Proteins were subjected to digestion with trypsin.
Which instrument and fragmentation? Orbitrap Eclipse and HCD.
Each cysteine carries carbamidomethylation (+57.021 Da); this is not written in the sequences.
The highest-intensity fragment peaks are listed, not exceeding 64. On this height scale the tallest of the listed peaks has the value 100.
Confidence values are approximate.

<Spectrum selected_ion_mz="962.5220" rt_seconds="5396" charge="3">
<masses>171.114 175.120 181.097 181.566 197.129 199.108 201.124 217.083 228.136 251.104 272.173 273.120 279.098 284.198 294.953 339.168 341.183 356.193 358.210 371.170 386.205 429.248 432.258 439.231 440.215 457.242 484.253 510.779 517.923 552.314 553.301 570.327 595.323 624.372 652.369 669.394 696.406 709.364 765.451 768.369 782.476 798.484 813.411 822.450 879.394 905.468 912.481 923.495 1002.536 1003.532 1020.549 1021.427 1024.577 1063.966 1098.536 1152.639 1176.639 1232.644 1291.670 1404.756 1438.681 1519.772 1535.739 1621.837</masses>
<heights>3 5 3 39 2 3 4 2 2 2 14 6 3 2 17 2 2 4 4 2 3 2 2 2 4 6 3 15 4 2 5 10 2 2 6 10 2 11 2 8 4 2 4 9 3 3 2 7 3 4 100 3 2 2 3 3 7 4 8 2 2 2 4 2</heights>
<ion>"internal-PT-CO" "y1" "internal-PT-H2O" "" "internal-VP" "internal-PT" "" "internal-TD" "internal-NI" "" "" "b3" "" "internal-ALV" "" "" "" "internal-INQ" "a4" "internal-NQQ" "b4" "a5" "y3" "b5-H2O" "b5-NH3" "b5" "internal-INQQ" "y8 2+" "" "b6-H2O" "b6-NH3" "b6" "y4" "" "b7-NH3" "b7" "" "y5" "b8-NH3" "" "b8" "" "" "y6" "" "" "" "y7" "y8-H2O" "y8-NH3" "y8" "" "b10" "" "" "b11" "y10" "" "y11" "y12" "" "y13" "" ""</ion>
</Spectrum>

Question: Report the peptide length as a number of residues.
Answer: Peptide length = 26 residues.

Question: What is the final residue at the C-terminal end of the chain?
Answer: Arginine (R)

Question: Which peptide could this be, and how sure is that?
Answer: TGNIALVINQQLTDLDGVPTINYK(ac)SR
Assignment confidence: almost certain

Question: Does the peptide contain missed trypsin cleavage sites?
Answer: No.

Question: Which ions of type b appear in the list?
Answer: b3, b4, b5, b6, b7, b8, b10 and b11.

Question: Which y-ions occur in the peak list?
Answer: y1, y3, y4, y5, y6, y7, y8, y10, y11, y12 and y13.